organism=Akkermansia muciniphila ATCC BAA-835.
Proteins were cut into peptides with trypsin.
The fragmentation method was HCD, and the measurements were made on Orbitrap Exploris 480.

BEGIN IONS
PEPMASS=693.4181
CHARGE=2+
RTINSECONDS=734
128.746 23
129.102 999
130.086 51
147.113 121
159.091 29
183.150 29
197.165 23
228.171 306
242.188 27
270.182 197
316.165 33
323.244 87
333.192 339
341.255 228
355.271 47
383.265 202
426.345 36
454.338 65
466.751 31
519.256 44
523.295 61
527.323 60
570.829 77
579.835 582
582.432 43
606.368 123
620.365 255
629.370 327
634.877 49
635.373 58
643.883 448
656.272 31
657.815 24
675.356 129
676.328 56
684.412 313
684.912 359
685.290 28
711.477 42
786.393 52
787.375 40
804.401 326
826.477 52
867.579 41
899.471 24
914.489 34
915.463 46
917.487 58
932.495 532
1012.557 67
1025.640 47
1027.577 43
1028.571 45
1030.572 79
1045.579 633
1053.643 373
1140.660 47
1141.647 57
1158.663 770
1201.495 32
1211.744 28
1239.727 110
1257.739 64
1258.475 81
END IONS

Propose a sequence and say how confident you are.
VKLLKERGEWK
Posterior probability: 0.99

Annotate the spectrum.
129.102 y1-H2O; 130.086 y1-NH3; 147.113 y1; 159.091 imm(W); 228.171 b2; 242.188 int KL; 316.165 y2-NH3; 323.244 b3-H2O; 333.192 y2; 341.255 b3; 355.271 int KLL; 426.345 a4; 454.338 b4; 466.751 y7++; 519.256 y4; 523.295 y8++; 527.323 b9++; 570.829 y9-H2O++; 579.835 y9++; 582.432 b5; 620.365 b10++; 634.877 y10-H2O++; 635.373 y10-NH3++; 643.883 y10++; 675.356 y5; 684.412 p-H2O++; 684.912 p-H2O++ isotope; 711.477 b6; 786.393 y6-H2O; 787.375 y6-NH3; 804.401 y6; 867.579 b7; 914.489 y7-H2O; 915.463 y7-NH3; 932.495 y7; 1025.640 a9; 1027.577 y8-H2O; 1045.579 y8; 1053.643 b9; 1140.660 y9-H2O; 1141.647 y9-NH3; 1158.663 y9; 1239.727 b10

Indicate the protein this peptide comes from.
Small basic protein (Amuc_0243, B2UMD7), residues 26 to 36.

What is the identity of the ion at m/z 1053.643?
m/z 1053.643: b9, the first 9 residues (VKLLKERGE), charge 1+.

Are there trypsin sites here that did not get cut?
3 (after K2, K5 and R7).